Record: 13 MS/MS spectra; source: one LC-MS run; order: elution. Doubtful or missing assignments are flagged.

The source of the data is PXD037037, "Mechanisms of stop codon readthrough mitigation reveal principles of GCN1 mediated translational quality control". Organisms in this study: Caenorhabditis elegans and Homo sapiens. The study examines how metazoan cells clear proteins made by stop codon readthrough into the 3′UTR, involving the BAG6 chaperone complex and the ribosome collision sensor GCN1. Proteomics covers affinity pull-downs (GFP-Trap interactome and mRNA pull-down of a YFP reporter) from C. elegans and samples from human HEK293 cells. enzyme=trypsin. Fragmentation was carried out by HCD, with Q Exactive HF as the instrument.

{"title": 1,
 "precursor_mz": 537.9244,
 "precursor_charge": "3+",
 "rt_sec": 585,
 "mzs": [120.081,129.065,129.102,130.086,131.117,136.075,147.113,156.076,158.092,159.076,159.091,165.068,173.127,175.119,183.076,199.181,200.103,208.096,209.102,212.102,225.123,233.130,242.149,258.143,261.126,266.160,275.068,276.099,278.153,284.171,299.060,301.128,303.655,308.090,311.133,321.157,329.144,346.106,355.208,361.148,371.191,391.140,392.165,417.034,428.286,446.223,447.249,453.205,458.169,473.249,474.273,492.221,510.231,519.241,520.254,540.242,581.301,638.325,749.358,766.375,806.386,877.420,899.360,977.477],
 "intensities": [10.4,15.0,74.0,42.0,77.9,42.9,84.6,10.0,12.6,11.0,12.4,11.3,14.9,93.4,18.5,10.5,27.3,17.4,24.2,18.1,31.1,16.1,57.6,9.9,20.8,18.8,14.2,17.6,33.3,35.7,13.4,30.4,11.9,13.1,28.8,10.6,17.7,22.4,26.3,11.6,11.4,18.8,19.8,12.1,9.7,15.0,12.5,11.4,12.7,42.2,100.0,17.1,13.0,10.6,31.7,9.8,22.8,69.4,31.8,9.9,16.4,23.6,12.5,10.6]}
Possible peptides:
  LQEAQM[Oxidation]QQGPEAHK as its M+1 isotope: confident, 99%
Peaks accounted for: 147.11 = y(1), 129.10 = y(1)-H2O, 638.33 = y(6), 242.15 = b(2), 130.09 = y(1)-NH3, 284.17 = y(2), 749.36 = y(7)-NH3, 225.12 = b(2)-NH3, 311.13 = int QEA-H2O, 355.21 = y(3), 877.42 = y(8)-NH3, 581.30 = y(5), 266.16 = y(2)-H2O, 329.14 = int QEA, 371.19 = b(3), 977.48 = y(9)-CH4SO, 766.38 = y(7)

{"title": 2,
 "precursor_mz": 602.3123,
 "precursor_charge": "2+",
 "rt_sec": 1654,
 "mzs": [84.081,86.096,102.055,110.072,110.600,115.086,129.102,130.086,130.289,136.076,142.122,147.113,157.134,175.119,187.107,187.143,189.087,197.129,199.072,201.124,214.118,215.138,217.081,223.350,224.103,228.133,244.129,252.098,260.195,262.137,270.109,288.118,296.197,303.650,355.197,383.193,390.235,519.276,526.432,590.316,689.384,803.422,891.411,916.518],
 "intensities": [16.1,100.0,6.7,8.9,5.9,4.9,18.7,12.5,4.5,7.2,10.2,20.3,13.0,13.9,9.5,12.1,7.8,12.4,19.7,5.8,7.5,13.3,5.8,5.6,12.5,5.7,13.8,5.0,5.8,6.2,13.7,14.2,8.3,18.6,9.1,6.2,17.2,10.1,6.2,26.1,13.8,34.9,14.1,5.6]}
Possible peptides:
  ESAINVAEGK[Carboxymethyl]K: leaning, 75%
Peaks accounted for: 86.10 = immonium L/I, 803.42 = y(7), 590.32 = y(5), 147.11 = y(1), 199.07 = b(2)-H2O, 129.10 = y(1)-H2O, 390.24 = y(3), 84.08 = immonium K-NH3, 288.12 = b(3), 689.38 = y(6), 244.13 = int GK[Carboxymethyl], 270.11 = b(3)-H2O, 130.09 = y(1)-NH3, 519.28 = y(4), 189.09 = a(2), 214.12 = int NV, 102.06 = a(1), 383.19 = b(4)-H2O, 217.08 = b(2), 228.13 = int IN, 916.52 = y(8)

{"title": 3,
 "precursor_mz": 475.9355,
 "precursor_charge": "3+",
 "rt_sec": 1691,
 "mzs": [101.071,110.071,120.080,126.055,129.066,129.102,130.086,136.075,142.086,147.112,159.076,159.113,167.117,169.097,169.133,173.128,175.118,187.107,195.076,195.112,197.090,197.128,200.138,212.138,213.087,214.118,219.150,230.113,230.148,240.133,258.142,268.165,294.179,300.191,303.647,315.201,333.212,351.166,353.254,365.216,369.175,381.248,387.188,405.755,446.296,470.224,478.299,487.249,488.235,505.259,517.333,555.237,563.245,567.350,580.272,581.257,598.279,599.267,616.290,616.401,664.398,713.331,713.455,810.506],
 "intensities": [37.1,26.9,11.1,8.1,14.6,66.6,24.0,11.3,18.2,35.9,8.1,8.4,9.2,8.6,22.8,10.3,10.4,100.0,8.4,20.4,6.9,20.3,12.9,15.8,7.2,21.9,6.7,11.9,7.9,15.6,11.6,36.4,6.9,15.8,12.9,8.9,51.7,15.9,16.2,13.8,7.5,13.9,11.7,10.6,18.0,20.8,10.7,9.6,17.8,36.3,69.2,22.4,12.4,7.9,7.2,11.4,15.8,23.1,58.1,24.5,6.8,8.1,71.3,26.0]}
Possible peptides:
  KEETQPPVALK[Carboxymethyl]K: leaning, 75%
Peaks accounted for: 713.46 = y(6), 517.33 = y(4), 129.10 = y(1)-H2O, 616.29 = b(5), 333.21 = y(2), 101.07 = immonium Q, 268.17 = int PVA, 147.11 = y(1), 810.51 = y(7), 616.40 = y(5), 130.09 = y(1)-NH3, 599.27 = b(5)-NH3, 169.13 = int PV-CO, 470.22 = b(4)-H2O, 195.11 = int PP, 197.13 = int PV, 446.30 = y(3), 488.24 = b(4), 300.19 = y(5)-NH3++, 598.28 = b(5)-H2O, 240.13 = b(2)-H2O, 381.25 = int PVAL, 365.22 = int PPVA, 230.11 = int TQ, 387.19 = b(3), 258.14 = b(2), 478.30 = int PPVAL, 405.76 = y(7)++, 167.12 = int PP-CO, 315.20 = y(2)-H2O, 230.15 = a(2), 567.35 = int PVALK[Carboxymethyl], 369.18 = b(3)-H2O, 294.18 = int PPV, 664.40 = int PPVALK[Carboxymethyl]

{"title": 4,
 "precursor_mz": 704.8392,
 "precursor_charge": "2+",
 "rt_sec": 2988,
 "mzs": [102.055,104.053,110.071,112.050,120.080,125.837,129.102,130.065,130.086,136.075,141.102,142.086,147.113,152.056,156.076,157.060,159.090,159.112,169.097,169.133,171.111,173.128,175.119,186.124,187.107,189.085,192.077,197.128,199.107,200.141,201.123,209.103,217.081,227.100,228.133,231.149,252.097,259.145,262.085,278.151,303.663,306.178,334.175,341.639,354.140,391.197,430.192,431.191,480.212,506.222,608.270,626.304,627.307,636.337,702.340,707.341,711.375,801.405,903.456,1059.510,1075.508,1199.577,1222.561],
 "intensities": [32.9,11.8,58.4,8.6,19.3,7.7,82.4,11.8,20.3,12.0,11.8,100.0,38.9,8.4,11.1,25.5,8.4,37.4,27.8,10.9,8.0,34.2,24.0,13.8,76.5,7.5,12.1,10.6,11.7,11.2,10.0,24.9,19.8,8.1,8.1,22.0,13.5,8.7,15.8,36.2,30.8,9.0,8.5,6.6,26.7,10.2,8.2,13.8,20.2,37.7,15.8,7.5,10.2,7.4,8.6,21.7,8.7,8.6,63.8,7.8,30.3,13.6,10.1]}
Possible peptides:
  K[Carboxymethyl]FGDPVVQSDMK: leaning, 75%
Peaks accounted for: 129.10 = y(1)-H2O, 903.46 = y(8), 147.11 = y(1), 506.22 = b(4), 159.11 = a(1), 278.15 = y(2), 1075.51 = y(10), 707.34 = y(6), 130.09 = y(1)-NH3, 480.21 = y(4), 120.08 = immonium F, 608.27 = y(5), 104.05 = immonium M, 391.20 = b(3), 1222.56 = y(11), 306.18 = a(2), 801.41 = b(7), 702.34 = b(6), 334.18 = b(2), 430.19 = int VQSD

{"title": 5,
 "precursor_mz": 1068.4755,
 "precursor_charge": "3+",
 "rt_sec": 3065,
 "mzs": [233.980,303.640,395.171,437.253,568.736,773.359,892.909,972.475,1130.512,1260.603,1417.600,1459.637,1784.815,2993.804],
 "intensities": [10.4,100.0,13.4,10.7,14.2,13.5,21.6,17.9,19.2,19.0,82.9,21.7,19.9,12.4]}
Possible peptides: unknown

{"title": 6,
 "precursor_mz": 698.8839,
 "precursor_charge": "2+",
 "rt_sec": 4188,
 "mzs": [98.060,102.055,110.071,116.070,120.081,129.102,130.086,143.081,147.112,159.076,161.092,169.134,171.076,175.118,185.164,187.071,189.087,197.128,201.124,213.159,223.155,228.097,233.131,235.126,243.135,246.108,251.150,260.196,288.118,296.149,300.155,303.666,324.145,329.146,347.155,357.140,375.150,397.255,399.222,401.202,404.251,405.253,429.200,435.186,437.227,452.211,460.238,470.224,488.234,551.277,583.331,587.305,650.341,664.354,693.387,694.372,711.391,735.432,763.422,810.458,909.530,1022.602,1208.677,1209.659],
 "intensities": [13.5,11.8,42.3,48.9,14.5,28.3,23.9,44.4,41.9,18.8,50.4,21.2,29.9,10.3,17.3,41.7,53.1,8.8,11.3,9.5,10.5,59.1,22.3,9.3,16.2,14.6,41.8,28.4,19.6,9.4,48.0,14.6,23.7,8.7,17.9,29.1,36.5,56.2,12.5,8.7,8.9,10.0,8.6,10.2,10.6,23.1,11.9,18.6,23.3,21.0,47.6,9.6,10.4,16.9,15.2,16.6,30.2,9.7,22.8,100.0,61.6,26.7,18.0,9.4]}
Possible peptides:
  STGELVVQWHLK: confident, 99%
Peaks accounted for: 810.46 = y(6), 909.53 = y(7), 228.10 = b(3)-H2O, 397.26 = y(3), 189.09 = b(2), 161.09 = a(2), 300.16 = int GEL, 583.33 = y(4), 110.07 = immonium H, 147.11 = y(1), 251.15 = int HL, 187.07 = int GE, 375.15 = b(4), 711.39 = y(5), 171.08 = b(2)-H2O, 357.14 = b(4)-H2O, 260.20 = y(2), 129.10 = y(1)-H2O, 1022.60 = y(8), 130.09 = y(1)-NH3, 324.15 = int WH, 488.23 = b(5), 288.12 = int TGE, 159.08 = int TG, 470.22 = b(5)-H2O, 1208.68 = y(10), 347.16 = a(4), 185.16 = int LV-CO, 694.37 = y(5)-NH3, 243.14 = int EL, 246.11 = b(3), 399.22 = int GELV, 460.24 = a(5), 102.06 = immonium E, 437.23 = int WHL, 223.16 = int HL-CO, 587.31 = b(6), 213.16 = int LV, 296.15 = int WH-CO, 401.20 = int TGEL

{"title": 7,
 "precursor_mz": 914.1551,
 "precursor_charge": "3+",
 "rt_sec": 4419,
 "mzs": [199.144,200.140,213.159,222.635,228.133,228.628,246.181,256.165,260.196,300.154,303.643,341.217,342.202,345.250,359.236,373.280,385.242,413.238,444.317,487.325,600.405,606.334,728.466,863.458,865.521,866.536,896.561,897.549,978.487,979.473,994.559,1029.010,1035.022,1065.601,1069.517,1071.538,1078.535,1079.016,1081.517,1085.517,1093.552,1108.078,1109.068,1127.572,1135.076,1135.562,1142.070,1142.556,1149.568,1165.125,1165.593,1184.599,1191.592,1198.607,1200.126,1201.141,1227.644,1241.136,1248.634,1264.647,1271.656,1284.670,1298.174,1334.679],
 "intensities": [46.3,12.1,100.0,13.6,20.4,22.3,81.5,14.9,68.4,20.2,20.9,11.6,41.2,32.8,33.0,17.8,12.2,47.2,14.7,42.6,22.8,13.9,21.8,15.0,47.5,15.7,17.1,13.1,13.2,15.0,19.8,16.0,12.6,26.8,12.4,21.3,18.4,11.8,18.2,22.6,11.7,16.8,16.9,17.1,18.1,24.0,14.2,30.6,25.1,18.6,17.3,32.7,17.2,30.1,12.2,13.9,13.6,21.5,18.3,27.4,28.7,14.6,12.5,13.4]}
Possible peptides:
  IVIEPSNLMDSVEREHSRQFILK: doubtful, 10%
  DILADVVQKLPEEK[Carboxymethyl]TQMYHALLK: doubtful, 10%
  DILADVVQK[Carboxymethyl]LPEEKTQMYHALLK: doubtful, 10%
Peaks accounted for for the first candidate: 213.16 = b(2), 260.20 = y(2), 1264.65 = y(21)++, 1241.14 = b(21)++, 1135.08 = y(19)-NH3++, 373.28 = y(3), 863.46 = y(14)-H2O++

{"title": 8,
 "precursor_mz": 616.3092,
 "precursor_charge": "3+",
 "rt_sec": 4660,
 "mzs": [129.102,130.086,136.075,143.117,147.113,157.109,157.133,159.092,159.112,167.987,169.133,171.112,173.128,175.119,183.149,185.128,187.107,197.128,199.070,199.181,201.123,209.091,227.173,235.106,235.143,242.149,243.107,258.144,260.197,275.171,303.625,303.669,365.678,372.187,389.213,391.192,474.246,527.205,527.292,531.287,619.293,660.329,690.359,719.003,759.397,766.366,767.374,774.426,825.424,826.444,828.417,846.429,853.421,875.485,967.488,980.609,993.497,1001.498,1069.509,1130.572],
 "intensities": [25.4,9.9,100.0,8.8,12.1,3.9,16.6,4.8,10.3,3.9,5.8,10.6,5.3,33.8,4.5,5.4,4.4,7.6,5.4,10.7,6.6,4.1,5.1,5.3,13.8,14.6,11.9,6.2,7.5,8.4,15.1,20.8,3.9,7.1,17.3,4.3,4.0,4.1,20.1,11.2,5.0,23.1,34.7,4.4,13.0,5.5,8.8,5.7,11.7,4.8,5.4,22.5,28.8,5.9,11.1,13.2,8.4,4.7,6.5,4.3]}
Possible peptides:
  RQIEYYFSVENLER as its M+1 isotope: confident, 99%
Peaks accounted for: 136.08 = immonium Y, 690.36 = b(5), 175.12 = y(1), 853.42 = b(6), 660.33 = y(5), 846.43 = y(7), 527.29 = b(4), 242.15 = int QI, 759.40 = y(6), 825.42 = a(6), 531.29 = y(4), 159.11 = int SV-CO, 993.50 = y(8), 1069.51 = b(8)-H2O, 828.42 = y(7)-H2O, 235.11 = int FS, 187.11 = int SV, 157.11 = y(1)-H2O

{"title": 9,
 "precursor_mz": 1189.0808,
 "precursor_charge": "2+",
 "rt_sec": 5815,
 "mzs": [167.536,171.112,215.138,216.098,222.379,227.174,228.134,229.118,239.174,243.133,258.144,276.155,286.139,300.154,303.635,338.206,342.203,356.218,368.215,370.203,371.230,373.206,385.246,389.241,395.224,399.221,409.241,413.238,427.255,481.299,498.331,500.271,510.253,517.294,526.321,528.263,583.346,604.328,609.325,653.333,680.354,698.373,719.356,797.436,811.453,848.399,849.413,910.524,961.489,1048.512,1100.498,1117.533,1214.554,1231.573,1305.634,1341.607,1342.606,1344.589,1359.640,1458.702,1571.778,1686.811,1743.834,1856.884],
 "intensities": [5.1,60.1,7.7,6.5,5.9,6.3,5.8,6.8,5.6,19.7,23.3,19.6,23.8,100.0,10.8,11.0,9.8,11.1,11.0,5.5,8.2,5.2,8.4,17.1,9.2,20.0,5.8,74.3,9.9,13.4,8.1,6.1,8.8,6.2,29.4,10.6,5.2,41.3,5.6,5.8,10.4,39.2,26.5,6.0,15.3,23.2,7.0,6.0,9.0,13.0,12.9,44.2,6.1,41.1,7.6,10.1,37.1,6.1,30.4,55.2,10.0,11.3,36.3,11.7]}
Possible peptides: no reliable match

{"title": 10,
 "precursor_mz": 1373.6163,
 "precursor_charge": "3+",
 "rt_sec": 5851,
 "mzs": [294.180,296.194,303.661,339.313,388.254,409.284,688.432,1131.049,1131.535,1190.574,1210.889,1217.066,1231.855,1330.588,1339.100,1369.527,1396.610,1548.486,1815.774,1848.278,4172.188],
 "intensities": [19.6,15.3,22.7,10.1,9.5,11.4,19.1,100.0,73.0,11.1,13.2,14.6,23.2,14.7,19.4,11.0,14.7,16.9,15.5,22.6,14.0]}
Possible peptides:
  LTPLPEDNSM[Oxidation]NVDQ[Deamidated]DGDPSDRMEVQEQEEDISSLIR: doubtful, 30%
  LTPLPEDNSM[Oxidation]NVDQDGDPSDRMEVQEQ[Deamidated]EEDISSLIR: doubtful, 10%
Peaks accounted for for the first candidate: 1131.05 = y(19)++, 294.18 = b(3)-H2O, 1339.10 = y(23)++, 688.43 = y(6), 1396.61 = y(24)++, 1330.59 = y(23)-NH3++, 1217.07 = y(21)++

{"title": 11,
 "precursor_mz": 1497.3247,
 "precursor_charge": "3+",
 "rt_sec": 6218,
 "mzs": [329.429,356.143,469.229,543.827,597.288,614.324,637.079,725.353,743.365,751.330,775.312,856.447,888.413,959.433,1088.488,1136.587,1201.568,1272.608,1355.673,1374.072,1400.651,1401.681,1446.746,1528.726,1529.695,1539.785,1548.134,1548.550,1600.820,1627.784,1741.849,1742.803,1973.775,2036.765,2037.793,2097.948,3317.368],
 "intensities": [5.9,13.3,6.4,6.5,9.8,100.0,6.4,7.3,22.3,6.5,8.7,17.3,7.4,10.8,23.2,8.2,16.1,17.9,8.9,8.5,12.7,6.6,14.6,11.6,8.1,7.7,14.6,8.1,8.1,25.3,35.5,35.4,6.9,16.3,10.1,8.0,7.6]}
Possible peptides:
  SDASREELAELAQQVN[Deamidated]PEEIQLGEDEDEDEM[Oxidation]DLEPNEVR as its M+2 isotope: leaning, 80%
Peaks accounted for: 614.32 = y(5), 1742.80 = b(16), 1627.78 = b(15), 1088.49 = b(10), 743.37 = y(6), 1272.61 = b(12), 856.45 = y(7), 2036.77 = y(17), 1201.57 = b(11), 356.14 = int PEE, 1400.65 = b(13), 1528.73 = b(14), 959.43 = b(9), 597.29 = y(5)-NH3, 775.31 = b(7), 2097.95 = b(19), 888.41 = b(8), 725.35 = y(6)-H2O, 469.23 = int PEEI

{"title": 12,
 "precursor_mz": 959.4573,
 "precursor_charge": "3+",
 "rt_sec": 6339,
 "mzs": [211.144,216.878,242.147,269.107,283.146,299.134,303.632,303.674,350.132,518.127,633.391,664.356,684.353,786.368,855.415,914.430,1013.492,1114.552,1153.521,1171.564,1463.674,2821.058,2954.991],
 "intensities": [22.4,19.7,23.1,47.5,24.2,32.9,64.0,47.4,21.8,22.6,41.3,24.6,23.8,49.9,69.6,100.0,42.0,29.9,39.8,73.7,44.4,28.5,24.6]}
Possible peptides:
  MHPALSAFPSNIFYEGSLQN[Ammonia-loss]GVTAADR: doubtful, 35%
Peaks accounted for: 914.43 = y(9), 1171.56 = y(12), 855.42 = b(8), 786.37 = y(8), 269.11 = b(2), 1463.67 = y(14), 299.13 = int PSN, 1114.55 = y(11), 242.15 = int LQ, 350.13 = int YEG

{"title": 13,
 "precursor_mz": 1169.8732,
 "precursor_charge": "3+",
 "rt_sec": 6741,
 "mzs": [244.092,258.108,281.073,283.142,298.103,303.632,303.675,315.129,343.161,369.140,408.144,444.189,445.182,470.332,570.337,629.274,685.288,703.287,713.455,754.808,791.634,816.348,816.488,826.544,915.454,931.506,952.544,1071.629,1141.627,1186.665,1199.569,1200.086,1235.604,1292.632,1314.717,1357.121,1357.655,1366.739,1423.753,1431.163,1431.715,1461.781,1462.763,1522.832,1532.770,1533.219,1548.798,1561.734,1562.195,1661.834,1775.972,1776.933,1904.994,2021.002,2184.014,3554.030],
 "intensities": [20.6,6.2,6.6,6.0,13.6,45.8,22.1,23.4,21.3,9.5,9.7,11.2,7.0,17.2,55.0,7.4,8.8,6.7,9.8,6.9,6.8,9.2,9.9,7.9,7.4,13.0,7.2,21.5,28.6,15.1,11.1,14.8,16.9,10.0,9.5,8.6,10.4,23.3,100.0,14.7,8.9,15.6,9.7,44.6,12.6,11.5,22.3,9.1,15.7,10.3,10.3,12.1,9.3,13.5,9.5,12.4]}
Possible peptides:
  GQEAGGFFEDASQYDEN[Deamidated]LSFQDMNLSRPLLK: leaning, 80%
  GQEAGGFFEDASQ[Deamidated]YDENLSFQDMNLSRPLLK: doubtful, 10%
Peaks accounted for for the first candidate: 315.13 = b(3), 1548.80 = y(13), 1071.63 = y(9), 470.33 = y(4), 1235.60 = y(21)++, 1461.78 = y(12), 1186.67 = y(10), 1200.09 = y(20)++, 1431.16 = y(24)++, 298.10 = b(3)-NH3, 2021.00 = y(17), 1776.93 = y(15), 1533.22 = y(26)++, 1357.66 = y(23)++, 713.46 = y(6), 369.14 = b(4)-NH3, 1314.72 = y(11), 1561.73 = y(27)++, 826.54 = y(7), 629.27 = b(7)-H2O, 258.11 = int EAG